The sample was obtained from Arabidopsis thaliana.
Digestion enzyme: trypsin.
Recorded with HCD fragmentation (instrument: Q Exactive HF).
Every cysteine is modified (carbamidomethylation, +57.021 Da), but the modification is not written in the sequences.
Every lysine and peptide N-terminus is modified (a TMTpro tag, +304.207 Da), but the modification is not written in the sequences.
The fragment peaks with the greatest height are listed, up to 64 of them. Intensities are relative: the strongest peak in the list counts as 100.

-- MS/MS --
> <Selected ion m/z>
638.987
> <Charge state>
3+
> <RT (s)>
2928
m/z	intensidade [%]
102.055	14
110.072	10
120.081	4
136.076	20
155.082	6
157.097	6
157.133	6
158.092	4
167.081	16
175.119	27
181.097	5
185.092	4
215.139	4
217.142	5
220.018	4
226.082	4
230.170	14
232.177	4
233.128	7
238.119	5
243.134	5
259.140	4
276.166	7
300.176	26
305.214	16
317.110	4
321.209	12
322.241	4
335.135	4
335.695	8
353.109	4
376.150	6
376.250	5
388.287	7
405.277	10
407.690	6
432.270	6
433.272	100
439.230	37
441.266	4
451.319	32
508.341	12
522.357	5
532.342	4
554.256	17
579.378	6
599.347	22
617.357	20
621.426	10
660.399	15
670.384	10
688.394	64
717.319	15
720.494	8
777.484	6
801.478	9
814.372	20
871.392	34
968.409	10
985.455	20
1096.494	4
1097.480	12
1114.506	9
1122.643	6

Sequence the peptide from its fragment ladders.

Charge 3+ and m/z 638.987 put the neutral mass of the precursor at 1913.939 Da.

Here is the y series, read from the C-terminus and starting from water plus a proton (19.018):
y1 175.119: +156.101 = R
y2 276.166: +101.047 = T
y3 439.230: +163.064 = Y
y4 554.256: +115.026 = D
y5 717.319: +163.063 = Y
y6 814.372: +97.053 = P
y7 871.392: +57.020 = G
Step from the last y ion to MH+: 1043.55 = residues left unassigned

b series (read from the N-terminus; start 1.007, a proton):
b1 433.272: +432.265 = Q with the terminal +304.21
b3 617.357: +184.085 = possibly P + S
b4 688.394: +71.037 = A
b5 801.478: +113.084 = L/I

The complement of y 871.392 lies 243.08 from b 801.478: possibly D + Q, or E + N, or G + W

Putting the steps together: Q(184.085 Da)AL(243.08 Da)GPYDYTR. This is not a full sequence. Each L may be isoleucine.

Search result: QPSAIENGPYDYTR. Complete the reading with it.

184.085 Da is PS, whose residues add up to 184.085.
243.08 Da is EN, whose residues add up to 243.086.
Calculated mass 1913.944 Da; observed 1913.939 Da.

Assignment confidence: 99%
Annotation: y_1 = 175.119 | y_2 = 276.166 | y_3 = 439.230 | y_4 = 554.256 | y_5 = 717.319 | y_6 = 814.372 | y_6++ = 407.690 | y_7 = 871.392 | b_1 = 433.272 | b_3 = 617.357 | b_4 = 688.394 | b_5 = 801.478 | y_1-NH3 = 158.092 | y_2-NH3 = 259.140 | y_8-NH3 = 968.409 | b_3-H2O = 599.347 | b_4-H2O = 670.384 | a_1 = 405.277 | a_4 = 660.399 | int. GP = 155.082 | int. PS-CO = 157.097 | int. PS-H2O = 167.081 | int. PS = 185.092 | int. IE-CO = 215.139 | int. IE = 243.134 | int. PYD = 376.150 | immonium E = 102.055 | immonium Y = 136.076 | cleaved tag = 305.214